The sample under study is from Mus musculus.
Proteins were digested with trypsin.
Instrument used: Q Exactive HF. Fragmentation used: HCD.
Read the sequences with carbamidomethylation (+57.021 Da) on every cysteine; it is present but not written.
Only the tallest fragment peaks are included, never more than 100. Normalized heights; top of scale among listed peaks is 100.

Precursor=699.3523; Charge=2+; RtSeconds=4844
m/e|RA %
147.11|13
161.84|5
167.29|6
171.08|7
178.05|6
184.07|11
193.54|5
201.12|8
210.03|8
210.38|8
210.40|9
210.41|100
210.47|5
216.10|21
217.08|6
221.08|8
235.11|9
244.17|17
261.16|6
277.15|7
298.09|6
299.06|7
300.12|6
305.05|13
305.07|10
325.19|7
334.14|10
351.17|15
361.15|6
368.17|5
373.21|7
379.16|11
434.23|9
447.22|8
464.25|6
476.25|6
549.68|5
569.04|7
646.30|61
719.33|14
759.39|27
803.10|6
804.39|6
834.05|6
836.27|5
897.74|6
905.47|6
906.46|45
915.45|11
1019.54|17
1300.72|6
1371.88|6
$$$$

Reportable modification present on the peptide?
No modification to report.

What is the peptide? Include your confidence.
SGAYLFLPDSEAK, 0.99

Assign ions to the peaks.
147.11 y1 | 201.12 y2-NH3 | 216.10 b3 | 300.12 int. PDS | 351.17 a4 | 361.15 b4-H2O | 379.16 b4 | 434.23 y4 | 646.30 y6 | 759.39 y7 | 906.46 y8 | 1019.54 y9

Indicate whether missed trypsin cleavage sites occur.
There are none.